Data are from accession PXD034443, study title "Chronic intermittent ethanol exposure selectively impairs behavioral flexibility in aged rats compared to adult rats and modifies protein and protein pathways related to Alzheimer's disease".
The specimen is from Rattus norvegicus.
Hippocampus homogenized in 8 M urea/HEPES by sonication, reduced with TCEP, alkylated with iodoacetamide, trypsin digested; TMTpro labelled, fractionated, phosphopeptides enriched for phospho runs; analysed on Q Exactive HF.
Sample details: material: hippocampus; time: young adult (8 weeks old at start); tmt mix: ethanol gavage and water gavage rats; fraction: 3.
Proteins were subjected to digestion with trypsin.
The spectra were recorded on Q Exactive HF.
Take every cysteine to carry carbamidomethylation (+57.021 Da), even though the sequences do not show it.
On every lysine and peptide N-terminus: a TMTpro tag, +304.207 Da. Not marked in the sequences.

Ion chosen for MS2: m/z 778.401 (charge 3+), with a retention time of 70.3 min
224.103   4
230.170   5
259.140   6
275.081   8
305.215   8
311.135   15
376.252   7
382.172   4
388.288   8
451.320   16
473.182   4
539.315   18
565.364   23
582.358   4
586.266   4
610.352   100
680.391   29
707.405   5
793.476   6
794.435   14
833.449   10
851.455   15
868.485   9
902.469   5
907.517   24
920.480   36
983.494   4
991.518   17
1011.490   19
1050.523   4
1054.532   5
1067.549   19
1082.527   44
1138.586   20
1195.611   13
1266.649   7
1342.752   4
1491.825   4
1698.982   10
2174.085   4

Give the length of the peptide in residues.
Number of residues: 17.

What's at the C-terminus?
Lysine (K)

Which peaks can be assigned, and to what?
451.32 → y1+
565.36 → y2+
680.39 → y3+
793.48 → y4+
907.52 → y6+
1067.55 → y7+
1138.59 → y8+
376.25 → b1+
539.32 → b2+
610.35 → b3+
707.41 → b4+
794.44 → b5+
851.46 → b6+
1011.49 → b7+
1082.53 → b8+
1195.61 → b9+
1266.65 → b10+
1050.52 → y7-NH3+
833.45 → b6-H2O+
582.36 → a3+
983.49 → a7+
1054.53 → a8+
275.08 → int. CGG
473.18 → int. PSGCA
586.27 → int. PSGCAI
305.22 → tag ion

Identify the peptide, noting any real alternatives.
AYAPSGCAIACGGLDNK
Confidence in the match: 99%

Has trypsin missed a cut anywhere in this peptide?
Count: 0.

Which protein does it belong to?
Guanine nucleotide-binding protein subunit beta-5 (Gnb5, P62882), residues 112 to 128.

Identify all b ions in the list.
b1, b2, b3, b4, b5, b6, b7, b8, b9 and b10.

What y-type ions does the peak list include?
y1, y2, y3, y4, y6, y7 and y8.